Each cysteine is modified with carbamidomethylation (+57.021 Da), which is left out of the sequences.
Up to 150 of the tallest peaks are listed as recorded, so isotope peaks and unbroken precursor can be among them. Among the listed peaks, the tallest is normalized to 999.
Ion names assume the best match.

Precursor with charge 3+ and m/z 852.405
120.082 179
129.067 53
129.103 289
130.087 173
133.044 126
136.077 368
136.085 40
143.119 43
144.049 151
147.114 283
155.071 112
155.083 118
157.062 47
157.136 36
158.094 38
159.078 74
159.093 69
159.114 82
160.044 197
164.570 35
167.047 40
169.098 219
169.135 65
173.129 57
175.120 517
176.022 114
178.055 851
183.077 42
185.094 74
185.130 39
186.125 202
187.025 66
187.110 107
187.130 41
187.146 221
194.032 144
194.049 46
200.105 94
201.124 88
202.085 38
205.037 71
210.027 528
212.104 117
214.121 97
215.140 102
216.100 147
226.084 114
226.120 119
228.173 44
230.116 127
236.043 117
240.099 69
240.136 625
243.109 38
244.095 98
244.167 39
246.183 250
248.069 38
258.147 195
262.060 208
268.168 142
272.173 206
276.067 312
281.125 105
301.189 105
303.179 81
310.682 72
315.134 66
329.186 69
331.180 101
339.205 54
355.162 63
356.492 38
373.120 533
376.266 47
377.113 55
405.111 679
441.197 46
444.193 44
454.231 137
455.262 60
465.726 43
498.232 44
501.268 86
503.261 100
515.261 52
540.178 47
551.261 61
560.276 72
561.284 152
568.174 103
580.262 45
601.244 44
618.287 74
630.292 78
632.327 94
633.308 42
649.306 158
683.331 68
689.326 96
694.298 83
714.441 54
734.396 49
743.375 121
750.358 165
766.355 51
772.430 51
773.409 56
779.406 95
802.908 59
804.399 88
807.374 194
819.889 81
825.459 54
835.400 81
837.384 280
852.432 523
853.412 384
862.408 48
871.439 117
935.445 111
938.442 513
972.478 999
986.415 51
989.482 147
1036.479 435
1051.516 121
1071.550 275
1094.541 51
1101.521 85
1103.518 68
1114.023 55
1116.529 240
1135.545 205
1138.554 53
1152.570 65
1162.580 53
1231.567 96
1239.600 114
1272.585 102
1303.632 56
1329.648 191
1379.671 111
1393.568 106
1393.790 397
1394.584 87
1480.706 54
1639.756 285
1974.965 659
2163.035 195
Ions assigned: 175.120 [y1], 200.105 [y3²⁺], 649.306 [y5], 750.358 [y6], 837.384 [y7], 938.442 [y8], 1051.516 [y9], 1152.570 [y10], 1239.600 [y11], 1114.023 [y21²⁺], 187.110 [b2], 258.147 [b3], 329.186 [b4], 158.094 [y1-NH3], 1135.545 [y10-NH3], 1379.671 [y13-CH4SO], 1480.706 [y14-CH4SO], 2163.035 [y21-CH4SO], 169.098 [b2-H2O], 240.136 [b3-H2O], 1094.541 [b12-H2O], 159.114 [a2], 301.189 [a4], 212.104 [int SAA-H2O], 226.120 [int APG], 230.116 [int SAA], 268.168 [int PGL], 315.134 [int ADQ], 339.205 [int APGL], 454.231 [int PGLAD], 136.077 [immonium Y]
Rank 1: VSAAPGLADQTTGM(ox)STLTSTSYSHR
Confidence: confident
Formula: C105H171N31O41S
Cleavages seen: 12 of 24
Neutral mass: 2554.193 Da
Order not shown by the fragments: V1-S2, P5-M14, S21-Y22, S23-H24

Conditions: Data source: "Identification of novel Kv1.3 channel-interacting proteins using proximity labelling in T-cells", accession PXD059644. The sample under study is from Homo sapiens. Conditions of this sample: strain: Jurkat clone E6-1; material: cells; medium: RPMI-1640 with 10% FBS. Proteolysis: trypsin. Instrument used: Q Exactive. Fragments with a clear isotope pattern were recalculated as singly charged ions.